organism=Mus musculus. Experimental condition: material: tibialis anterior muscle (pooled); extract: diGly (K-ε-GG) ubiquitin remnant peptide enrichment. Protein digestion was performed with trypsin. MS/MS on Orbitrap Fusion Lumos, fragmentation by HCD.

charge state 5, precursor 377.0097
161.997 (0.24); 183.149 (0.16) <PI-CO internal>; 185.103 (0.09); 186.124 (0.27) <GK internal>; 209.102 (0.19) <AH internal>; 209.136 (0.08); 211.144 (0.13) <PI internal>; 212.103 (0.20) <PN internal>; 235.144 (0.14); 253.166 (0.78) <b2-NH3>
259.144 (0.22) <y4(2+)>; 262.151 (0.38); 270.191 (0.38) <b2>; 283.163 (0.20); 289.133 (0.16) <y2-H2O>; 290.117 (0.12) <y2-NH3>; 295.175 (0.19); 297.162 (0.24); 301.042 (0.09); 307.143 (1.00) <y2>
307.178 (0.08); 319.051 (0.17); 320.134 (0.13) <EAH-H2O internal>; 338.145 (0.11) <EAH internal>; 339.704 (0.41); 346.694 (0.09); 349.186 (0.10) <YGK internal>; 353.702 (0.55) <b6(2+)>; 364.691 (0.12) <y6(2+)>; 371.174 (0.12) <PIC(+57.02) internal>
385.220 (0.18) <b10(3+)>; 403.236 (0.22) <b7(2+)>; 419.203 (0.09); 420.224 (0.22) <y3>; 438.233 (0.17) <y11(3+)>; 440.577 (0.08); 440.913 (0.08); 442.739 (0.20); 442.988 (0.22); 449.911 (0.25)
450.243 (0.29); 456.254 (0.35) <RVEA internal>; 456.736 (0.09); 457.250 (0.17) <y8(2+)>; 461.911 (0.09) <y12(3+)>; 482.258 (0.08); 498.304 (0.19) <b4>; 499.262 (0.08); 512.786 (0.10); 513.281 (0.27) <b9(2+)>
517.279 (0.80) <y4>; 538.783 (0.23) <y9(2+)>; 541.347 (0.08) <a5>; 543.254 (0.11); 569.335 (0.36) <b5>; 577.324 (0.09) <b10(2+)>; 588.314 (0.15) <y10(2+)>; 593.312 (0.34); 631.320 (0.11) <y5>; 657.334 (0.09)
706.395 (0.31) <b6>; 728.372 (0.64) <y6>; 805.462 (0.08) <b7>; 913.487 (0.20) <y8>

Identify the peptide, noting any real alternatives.
LRVEAHVYGKPNPIC(+57.02)K (confident)

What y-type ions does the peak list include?
y2, y3, y4, y5, y6, y8, y9, y10, y11 and y12.

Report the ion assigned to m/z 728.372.
m/z 728.372 is assigned as y6, that is, the last 6 residues (PNPICK), charge 1+.

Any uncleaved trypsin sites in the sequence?
Missed sites: 1, after R2.